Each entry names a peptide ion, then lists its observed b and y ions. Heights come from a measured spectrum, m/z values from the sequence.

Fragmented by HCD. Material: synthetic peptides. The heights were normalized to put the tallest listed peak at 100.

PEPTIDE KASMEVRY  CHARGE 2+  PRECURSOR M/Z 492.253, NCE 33
182.081 9 (y1); 200.139 10 (b2); 287.171 2 (b3);
338.182 3 (y2); 401.716 5 (b7++); 437.251 26 (y3);
547.254 2 (b5); 566.293 12 (y4); 646.323 1 (b6);
697.334 15 (y5); 784.366 91 (y6); 855.403 100 (y7)

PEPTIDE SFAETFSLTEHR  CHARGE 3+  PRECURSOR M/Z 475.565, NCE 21
175.119 2 (y1); 235.108 19 (b2); 271.638 2 (y4++);
306.145 3 (b3); 312.178 2 (y2); 371.696 1 (y6++);
441.220 2 (y3); 445.230 4 (y7++); 495.754 11 (y8++);
536.235 1 (b5); 542.268 10 (y4); 560.275 12 (y9++);
595.794 100 (y10++); 655.352 4 (y5); 669.328 5 (y11++);
742.384 5 (y6); 889.453 2 (y7); 990.500 2 (y8)

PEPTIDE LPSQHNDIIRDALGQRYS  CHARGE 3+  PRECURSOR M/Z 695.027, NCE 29
211.144 15 (b2); 298.176 5 (b3); 426.235 10 (b4);
533.275 5 (y9++); 610.294 10 (y5); 645.333 10 (b11++);
646.359 45 (y11++); 680.852 5 (b12++); 703.873 10 (y12++);
760.894 40 (y13++); 792.363 10 (b7); 794.416 10 (y7);
829.424 80 (y14++); 829.934 50 (b15++); 893.453 25 (y15++);
936.969 100 (y16++); 985.496 35 (y17++)

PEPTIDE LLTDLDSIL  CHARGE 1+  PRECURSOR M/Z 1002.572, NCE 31
227.175 61 (b2); 328.223 26 (b3); 443.250 100 (b4);
556.334 33 (b5); 671.361 22 (b6); 758.393 51 (b7)

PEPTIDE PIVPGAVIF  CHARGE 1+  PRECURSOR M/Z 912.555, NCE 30
211.144 42 (b2); 279.170 4 (y2); 310.213 28 (b3);
378.239 1 (y3); 407.265 4 (b4); 464.287 4 (b5);
535.324 30 (b6); 603.350 100 (y6); 634.392 25 (b7);
702.419 12 (y7); 747.476 8 (b8)

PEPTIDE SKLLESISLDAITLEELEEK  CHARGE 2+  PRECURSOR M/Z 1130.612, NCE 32
216.134 42 (b2); 276.155 17 (y2); 329.218 33 (b3);
405.198 17 (y3); 442.302 33 (b4); 518.282 25 (y4);
571.345 33 (b5); 647.325 25 (y5); 658.377 17 (b6);
771.461 33 (b7); 776.367 33 (y6); 858.493 17 (b8);
889.451 25 (y7); 971.577 8 (b9); 990.499 50 (y8);
1086.604 17 (b10); 1103.583 17 (y9); 1157.641 17 (b11);
1174.620 33 (y10); 1270.725 17 (b12); 1289.647 50 (y11);
1402.731 33 (y12); 1489.763 100 (y13); 1602.847 17 (y14);
1689.879 33 (y15); 1818.922 17 (y16); 1932.006 8 (y17)

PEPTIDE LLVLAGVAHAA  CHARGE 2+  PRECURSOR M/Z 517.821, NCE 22
161.092 2 (y2); 227.175 100 (b2); 298.151 8 (y3);
326.244 65 (b3); 355.203 2 (y8++); 369.188 12 (y4);
404.737 29 (y9++); 437.779 3 (b9++); 439.328 20 (b4);
461.279 3 (y10++); 468.257 7 (y5); 473.298 5 (b10++);
510.365 29 (b5); 525.278 81 (y6); 567.386 4 (b6);
596.315 73 (y7); 666.455 4 (b7); 709.399 72 (y8);
737.492 1 (b8); 808.468 75 (y9); 874.551 2 (b9);
921.552 5 (y10)

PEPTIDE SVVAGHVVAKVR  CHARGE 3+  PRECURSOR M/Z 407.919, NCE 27
175.119 4 (y1); 187.108 19 (b2); 274.187 1 (y2);
286.176 2 (b3); 402.282 2 (y3); 404.761 12 (y7++);
433.272 22 (y8++); 468.791 41 (y9++); 473.319 8 (y4);
518.325 100 (y10++); 567.859 1 (y11++); 572.388 21 (y5);
671.456 15 (y6); 865.537 3 (y8)

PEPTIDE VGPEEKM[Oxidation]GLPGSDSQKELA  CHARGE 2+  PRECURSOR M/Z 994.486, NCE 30
254.150 4 (b3); 383.193 26 (b4); 460.277 28 (y4);
512.235 15 (b5); 588.335 4 (y5); 640.330 15 (b6);
675.367 13 (y6); 764.851 4 (b15++); 787.365 9 (b7);
790.394 6 (y7); 803.393 6 (y15++); 828.898 13 (b16++);
844.387 9 (b8); 877.426 2 (y8); 916.441 23 (y17++);
934.448 6 (y9); 944.951 15 (y18++); 949.962 45 (b18++);
957.471 89 (b9); 1031.500 100 (y10); 1054.524 4 (b10);
1144.584 6 (y11); 1198.577 4 (b12); 1201.606 11 (y12);
1313.604 9 (b13); 1348.641 8 (y13); 1400.636 2 (b14);
1476.736 4 (y14); 1528.695 6 (b15)

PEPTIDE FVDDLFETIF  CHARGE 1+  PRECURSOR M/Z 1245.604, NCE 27
247.144 12 (b2); 279.170 11 (y2); 362.171 19 (b3);
477.198 68 (b4); 590.282 100 (b5); 737.350 79 (b6);
866.393 46 (b7); 967.441 46 (b8); 1080.525 41 (b9)

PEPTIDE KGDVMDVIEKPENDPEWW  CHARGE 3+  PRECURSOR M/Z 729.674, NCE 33
186.124 3 (b2); 205.097 100 (y1); 301.151 13 (b3);
391.176 34 (y2); 400.219 12 (b4); 531.260 12 (b5);
617.272 7 (y4); 646.286 22 (b6); 671.340 3 (b12++);
728.361 5 (b13++); 745.355 30 (b7); 785.875 37 (b14++);
834.401 2 (b15++); 858.439 16 (b8); 898.922 30 (b16++);
987.482 15 (b9); 991.962 5 (b17++); 1115.577 8 (b10);
1341.672 2 (b12)

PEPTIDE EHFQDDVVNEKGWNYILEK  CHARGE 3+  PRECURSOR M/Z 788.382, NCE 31
147.113 44 (y1); 267.109 100 (b2); 276.155 27 (y2);
389.239 46 (y3); 414.177 39 (b3); 502.324 12 (y4);
575.816 10 (y9++); 640.338 7 (y10++); 657.263 5 (b5);
665.387 10 (y5); 697.359 15 (y11++); 746.893 12 (y12++);
772.290 29 (b6); 779.430 37 (y6); 792.857 5 (b13++);
849.879 7 (b14++); 853.941 10 (y14++); 871.358 41 (b7);
911.455 22 (y15++); 931.411 10 (b15++); 965.509 15 (y7);
970.427 22 (b8); 975.484 24 (y16++); 987.953 5 (b16++);
1022.531 73 (y8); 1044.495 5 (b17++); 1049.018 41 (y17++);
1084.469 7 (b9); 1150.625 17 (y9); 1213.512 7 (b10);
1279.668 7 (y10); 1393.711 22 (y11); 1492.779 5 (y12)